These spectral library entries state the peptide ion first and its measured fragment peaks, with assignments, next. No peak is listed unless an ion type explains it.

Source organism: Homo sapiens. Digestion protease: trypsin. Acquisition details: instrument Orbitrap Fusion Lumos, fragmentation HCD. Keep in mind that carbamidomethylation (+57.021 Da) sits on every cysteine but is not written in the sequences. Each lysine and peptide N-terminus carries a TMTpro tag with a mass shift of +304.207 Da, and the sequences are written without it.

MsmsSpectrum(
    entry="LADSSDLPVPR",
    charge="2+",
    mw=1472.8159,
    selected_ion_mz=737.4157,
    mzs=np.array([175.119, 254.161, 255.145, 272.172, 305.214, 390.304, 418.299, 451.266, 468.293, 489.336, 564.351, 581.377, 604.363, 691.397, 696.403, 728.411, 778.425, 783.436, 870.468, 875.442, 893.454, 968.471, 978.543, 985.494, 1006.538, 1056.531, 1103.588, 1174.667, 1202.658]),
    intensities=np.array([33, 11, 196, 110, 64, 58, 144, 14, 136, 56, 29, 999, 149, 17, 17, 38, 11, 13, 376, 14, 471, 15, 17, 69, 172, 167, 30, 14, 55]),
    annotation=["y1", "y2-H2O", "y2-NH3", "y2", "intact tag", "a1", "b1", "y4-NH3", "y4", "b2", "y5-NH3", "y5", "b3", "b4", "y6", "p-H2O^2+", "b5", "y7", "y8", "b6-H2O", "b6", "y9-NH3", "a7", "y9", "b7", "y10", "b8", "a9", "b9"]
)
Est. probability: 99%

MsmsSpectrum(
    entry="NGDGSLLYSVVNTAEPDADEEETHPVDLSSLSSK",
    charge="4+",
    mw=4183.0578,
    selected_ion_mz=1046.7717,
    mzs=np.array([136.076, 216.098, 297.155, 305.214, 315.166, 399.150, 451.320, 538.353, 591.306, 625.385, 717.349, 735.360, 738.468, 825.503, 830.434, 848.444, 912.533, 961.528, 1025.619, 1074.535, 1075.037, 1124.592, 1125.592, 1140.646, 1171.567, 1180.576, 1181.077, 1193.612, 1211.624, 1236.594, 1245.097, 1245.600, 1280.621, 1281.117, 1292.681, 1310.692, 1336.766, 1409.758, 1410.763]),
    intensities=np.array([291, 139, 71, 74, 77, 87, 208, 159, 133, 271, 236, 430, 84, 115, 106, 999, 133, 664, 107, 85, 134, 148, 166, 149, 68, 476, 795, 390, 132, 83, 76, 150, 85, 187, 164, 101, 601, 104, 128]),
    annotation=["immonium Y", "int. NT", "int. VNT-H2O", "intact tag", "int. VNT", "int. PDAD", "y1", "y2", "b3", "y3", "b5-H2O", "b5", "y4", "y5", "b6-H2O", "b6", "y6", "b7", "y7", "y17^2+", "y17^2+ iso1", "b8", "b8 iso1", "y8", "y19-H2O^2+", "y19^2+", "y19^2+ iso1", "b9-H2O", "b9", "y20-NH3^2+", "y20^2+", "y20^2+ iso1", "y21^2+", "y21^2+ iso1", "b10-H2O", "b10", "y10", "b11", "b11 iso1"]
)
Est. probability: 99%

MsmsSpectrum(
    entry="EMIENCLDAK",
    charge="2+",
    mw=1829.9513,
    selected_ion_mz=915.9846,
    mzs=np.array([305.214, 406.261, 434.257, 451.320, 522.357, 537.302, 565.297, 637.384, 650.386, 678.381, 750.468, 779.431, 807.424, 906.979, 907.468, 910.498, 921.466, 1024.540, 1053.502, 1081.498, 1135.570, 1153.582, 1194.580, 1266.662, 1292.578, 1309.608, 1380.646, 1397.705]),
    intensities=np.array([307, 92, 656, 580, 999, 129, 669, 383, 137, 526, 233, 59, 435, 222, 342, 211, 300, 258, 184, 250, 79, 305, 283, 133, 96, 895, 301, 226]),
    annotation=["intact tag", "a1", "b1", "y1", "y2", "a2", "b2", "y3", "a3", "b3", "y4", "a4", "b4", "p-H2O^2+", "p-NH3^2+", "y5", "b5", "y6", "a6", "b6", "y7-H2O", "y7", "b7", "y8", "b8-NH3", "b8", "b9", "y9"]
)
Est. probability: 99%

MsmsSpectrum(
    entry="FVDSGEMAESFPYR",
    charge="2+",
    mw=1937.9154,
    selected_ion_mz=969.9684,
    mzs=np.array([120.081, 175.119, 305.214, 321.156, 418.208, 424.288, 435.235, 452.283, 551.351, 582.303, 666.378, 669.335, 798.378, 869.415, 939.475, 1000.455, 1001.458, 1070.516, 1071.519, 1186.519, 1270.596, 1271.598, 1273.552, 1388.578]),
    intensities=np.array([134, 392, 329, 107, 636, 339, 366, 870, 246, 154, 656, 646, 92, 131, 407, 310, 352, 133, 160, 129, 141, 199, 999, 194]),
    annotation=["immonium F", "y1", "intact tag", "y2-NH3", "y3-NH3", "a1", "y3", "b1", "b2", "y4", "b3", "y5", "y6", "y7", "b6", "y8", "y8 iso1", "b7", "b7 iso1", "y10", "b9", "b9 iso1", "y11", "y12"]
)
Est. probability: 99%

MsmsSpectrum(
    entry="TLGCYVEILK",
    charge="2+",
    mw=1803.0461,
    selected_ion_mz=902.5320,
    mzs=np.array([305.214, 378.267, 381.122, 406.262, 451.320, 491.351, 501.337, 519.347, 564.404, 576.368, 677.489, 708.404, 736.398, 788.522, 806.531, 871.467, 893.526, 899.462, 905.600, 970.535, 998.530, 1068.663, 1099.579, 1127.573, 1212.660, 1228.694, 1240.658, 1285.715, 1353.742, 1398.799]),
    intensities=np.array([186, 63, 38, 431, 795, 43, 41, 270, 591, 151, 350, 97, 294, 42, 403, 145, 145, 520, 216, 101, 590, 169, 88, 999, 77, 88, 695, 248, 383, 163]),
    annotation=["intact tag", "a1", "int. GCY", "b1", "y1", "a2", "b2-H2O", "b2", "y2", "b3", "y3", "a4", "b4", "y4-H2O", "y4", "a5", "p-H2O^2+", "b5", "y5", "a6", "b6", "y6", "a7", "b7", "a8", "y7", "b8", "y8", "b9", "y9"]
)
Est. probability: 99%

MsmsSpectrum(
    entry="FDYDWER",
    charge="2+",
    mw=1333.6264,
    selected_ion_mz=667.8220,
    mzs=np.array([120.081, 136.076, 158.093, 159.092, 175.119, 287.135, 304.161, 305.214, 452.282, 473.214, 490.241, 567.310, 730.373, 768.330, 845.400]),
    intensities=np.array([83, 63, 87, 281, 770, 103, 55, 87, 90, 78, 999, 280, 54, 366, 439]),
    annotation=["immonium F", "immonium Y", "y1-NH3", "immonium W", "y1", "y2-NH3", "y2", "intact tag", "b1", "y3-NH3", "y3", "b2", "b3", "y5", "b4"]
)
Est. probability: 99%